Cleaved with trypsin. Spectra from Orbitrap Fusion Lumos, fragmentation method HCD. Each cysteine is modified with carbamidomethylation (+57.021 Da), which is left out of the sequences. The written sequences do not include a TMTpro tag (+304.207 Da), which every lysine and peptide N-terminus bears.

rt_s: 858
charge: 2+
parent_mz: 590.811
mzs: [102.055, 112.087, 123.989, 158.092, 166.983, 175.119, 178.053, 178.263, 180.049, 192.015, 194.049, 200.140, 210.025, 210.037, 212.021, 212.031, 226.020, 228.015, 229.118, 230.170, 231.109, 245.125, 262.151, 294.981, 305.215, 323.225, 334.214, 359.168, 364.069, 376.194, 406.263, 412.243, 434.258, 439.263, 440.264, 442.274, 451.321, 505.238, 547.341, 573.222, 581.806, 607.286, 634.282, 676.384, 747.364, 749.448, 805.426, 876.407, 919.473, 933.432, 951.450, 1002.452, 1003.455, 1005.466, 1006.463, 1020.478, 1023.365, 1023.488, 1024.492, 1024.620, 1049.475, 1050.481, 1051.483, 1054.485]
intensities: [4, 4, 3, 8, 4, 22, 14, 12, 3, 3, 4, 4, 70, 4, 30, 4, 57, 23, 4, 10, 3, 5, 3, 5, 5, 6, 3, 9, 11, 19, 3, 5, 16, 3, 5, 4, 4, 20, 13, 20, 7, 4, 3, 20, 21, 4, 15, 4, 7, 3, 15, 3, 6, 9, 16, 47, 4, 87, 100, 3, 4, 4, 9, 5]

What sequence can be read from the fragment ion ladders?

Precursor neutral mass is 1179.607 Da (m/z 590.811, charge state 2+).

Stepping through the y ions from the C-terminus, beginning from water plus a proton (19.018):
y1 175.119: +156.101 = R
y2 262.151: +87.032 = S
y3 376.194: +114.043 = N
y4 505.238: +129.044 = E
y5 634.282: +129.044 = E
y6 747.364: +113.082 = L/I
Subtracting the last y ion from MH+: 433.25 = E with the terminal +304.21

b-ion series, N-terminus onward, starting at 1.007 (a proton):
b1 434.258: +433.251 = E with the terminal +304.21
b2 547.341: +113.083 = L/I
b3 676.384: +129.043 = E
b4 805.426: +129.042 = E
b5 919.473: +114.047 = N
The whole peptide (MH+ - H2O) lies 243.13 above the last b ion, matching a gap (could be R + S, in either order)

Calculated mass 1179.606 Da; matched peptide EIEENSR. The masses do not tell L from I, so that choice is not read from the ladders.

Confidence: near certain
Labelled peaks:
* 102.055 = immonium E
* 112.087 = immonium R-NH3
* 158.092 = y1-NH3
* 175.119 = y1
* 245.125 = y2-NH3
* 262.151 = y2
* 305.215 = intact tag
* 359.168 = y3-NH3
* 376.194 = y3
* 406.263 = a1
* 434.258 = b1
* 505.238 = y4
* 547.341 = b2
* 581.806 = p-H2O^2+
* 634.282 = y5
* 676.384 = b3
* 747.364 = y6
* 805.426 = b4
* 919.473 = b5